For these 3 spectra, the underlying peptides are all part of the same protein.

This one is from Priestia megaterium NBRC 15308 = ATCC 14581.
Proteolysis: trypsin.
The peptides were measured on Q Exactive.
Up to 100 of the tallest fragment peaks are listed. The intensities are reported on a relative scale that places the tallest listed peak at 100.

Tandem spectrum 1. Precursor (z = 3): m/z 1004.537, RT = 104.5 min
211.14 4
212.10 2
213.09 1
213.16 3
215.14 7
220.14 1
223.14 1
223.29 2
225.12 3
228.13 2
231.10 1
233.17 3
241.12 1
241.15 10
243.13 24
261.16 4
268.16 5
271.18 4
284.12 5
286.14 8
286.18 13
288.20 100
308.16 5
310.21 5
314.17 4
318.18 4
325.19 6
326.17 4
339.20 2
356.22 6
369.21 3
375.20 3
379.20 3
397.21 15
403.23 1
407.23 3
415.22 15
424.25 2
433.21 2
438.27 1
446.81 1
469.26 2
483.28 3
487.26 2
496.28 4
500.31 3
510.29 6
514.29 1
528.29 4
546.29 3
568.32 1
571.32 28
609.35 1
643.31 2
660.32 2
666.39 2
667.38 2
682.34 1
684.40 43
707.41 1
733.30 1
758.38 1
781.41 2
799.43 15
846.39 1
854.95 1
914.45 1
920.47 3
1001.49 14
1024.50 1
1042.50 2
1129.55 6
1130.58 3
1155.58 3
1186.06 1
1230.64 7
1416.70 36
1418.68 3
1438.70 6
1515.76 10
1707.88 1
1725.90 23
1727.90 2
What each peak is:
211.14: int PL
212.10: int NP
213.09: int ET-H2O
213.16: int IV
215.14: int LE-CO
225.12: int LE-H2O
228.13: int LN
231.10: int ET
233.17: int LF-CO
243.13: int LE
261.16: int LF
268.16: b(3)-H2O+
271.18: y(2)-NH3+
284.12: int PAD
286.14: int DGL
286.18: b(3)+
288.20: y(2)+
310.21: int PLV
314.17: int ALE
318.18: int GLF
325.19: int LNP
326.17: int DIP
356.22: int LEI
375.20: int FLN
397.21: b(4)-H2O+
403.23: y(3)+
415.22: b(4)+
424.25: int NPLV
433.21: int DGLF
496.28: int PLVGE
510.29: b(5)-H2O+
571.32: y(5)+
609.35: b(6)-H2O+
666.39: y(6)-H2O+
667.38: y(6)-NH3+
684.40: y(6)+
758.38: y(14)++
781.41: b(8)-H2O+
914.45: y(8)+
920.47: y(17)++
1001.49: y(9)+
1230.64: y(11)+
1416.70: y(13)+
1515.76: y(14)+
1707.88: y(16)-H2O+
1725.90: y(16)+
Ranking:
#1 TALEIVDGLFLNPLVGETKSDDIPADIR, high, 98%

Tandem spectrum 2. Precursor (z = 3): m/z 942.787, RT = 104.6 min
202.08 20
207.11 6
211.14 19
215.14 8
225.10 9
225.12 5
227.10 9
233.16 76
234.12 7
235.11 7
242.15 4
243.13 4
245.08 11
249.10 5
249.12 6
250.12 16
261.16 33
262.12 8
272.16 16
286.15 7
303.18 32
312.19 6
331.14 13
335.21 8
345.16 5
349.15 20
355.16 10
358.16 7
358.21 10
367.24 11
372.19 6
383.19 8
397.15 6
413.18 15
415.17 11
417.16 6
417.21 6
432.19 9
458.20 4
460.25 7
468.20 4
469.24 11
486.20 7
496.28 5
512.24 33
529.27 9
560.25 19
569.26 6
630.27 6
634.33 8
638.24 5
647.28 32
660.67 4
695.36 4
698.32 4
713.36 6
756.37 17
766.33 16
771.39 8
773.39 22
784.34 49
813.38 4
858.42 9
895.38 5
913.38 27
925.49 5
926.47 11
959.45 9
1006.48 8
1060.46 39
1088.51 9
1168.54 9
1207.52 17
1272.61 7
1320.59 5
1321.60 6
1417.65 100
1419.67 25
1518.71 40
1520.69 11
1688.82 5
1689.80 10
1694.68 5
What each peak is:
202.08: int SN
207.11: int FS-CO
211.14: int PL
215.14: int IT
225.10: int HS
225.12: int EL-H2O
233.16: a(2)+
234.12: int NF-CO
235.11: int FS
243.13: int EL
245.08: int DE
249.12: int FT
250.12: y(2)+
261.16: b(2)+
262.12: int NF
272.16: int GIT
312.19: int ITP
331.14: int FSN-H2O
349.15: int FSN
358.16: int DEL
358.21: int PLF
413.18: y(3)+
417.16: int TADE
560.25: y(4)+
647.28: y(5)+
766.33: y(6)-H2O+
784.34: y(6)+
895.38: y(7)-H2O+
913.38: y(7)+
1060.46: y(8)+
1207.52: y(9)+
1417.65: y(11)+
1518.71: y(12)+
1688.82: y(14)+
Ranking:
#1 IFSNFTADELGITPLFFEHSFYCK, high, 99%

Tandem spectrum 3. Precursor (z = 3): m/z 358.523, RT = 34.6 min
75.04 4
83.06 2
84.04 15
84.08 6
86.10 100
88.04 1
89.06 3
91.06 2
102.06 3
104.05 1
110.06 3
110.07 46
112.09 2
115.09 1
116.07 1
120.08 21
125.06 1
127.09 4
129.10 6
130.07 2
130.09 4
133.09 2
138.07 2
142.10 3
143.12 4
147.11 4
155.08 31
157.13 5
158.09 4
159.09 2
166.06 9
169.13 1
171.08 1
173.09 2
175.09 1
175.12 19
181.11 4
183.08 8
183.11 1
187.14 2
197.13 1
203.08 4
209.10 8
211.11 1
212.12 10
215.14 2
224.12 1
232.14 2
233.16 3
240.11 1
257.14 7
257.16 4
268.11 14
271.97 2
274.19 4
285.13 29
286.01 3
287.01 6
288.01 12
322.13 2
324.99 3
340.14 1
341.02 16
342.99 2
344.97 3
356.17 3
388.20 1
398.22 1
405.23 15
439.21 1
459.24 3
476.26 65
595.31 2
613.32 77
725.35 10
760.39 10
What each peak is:
84.04: immonium E-H2O
86.10: immonium L/I
102.06: a(1)+
104.05: immonium M
110.07: immonium H
112.09: immonium R-NH3
120.08: immonium F
158.09: y(1)-NH3+
173.09: a(2)+
175.09: int AM-CO
175.12: y(1)+
181.11: int HA-CO
183.08: b(2)-H2O+
203.08: int AM
209.10: int HA
257.14: int FH-CO
257.16: y(2)-NH3+
274.19: y(2)+
285.13: int FH
340.14: int HAM
356.17: int FHA
388.20: y(3)-NH3+
398.22: int IFH
405.23: y(3)+
439.21: int HAMV
459.24: y(4)-NH3+
476.26: y(4)+
613.32: y(5)+
760.39: y(6)+
Ranking:
#1 EAIFHAMVR, high, 99%

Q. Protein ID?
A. Sulfate adenylyltransferase (sat, A0A0B6AI89).

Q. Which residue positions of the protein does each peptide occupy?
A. TALEIVDGLFLNPLVGETKSDDIPADIR (202-229), EAIFHAMVR (262-270), IFSNFTADELGITPLFFEHSFYCK (299-322).

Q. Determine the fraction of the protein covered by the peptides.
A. Sequence coverage: 61/383 residues, 16%.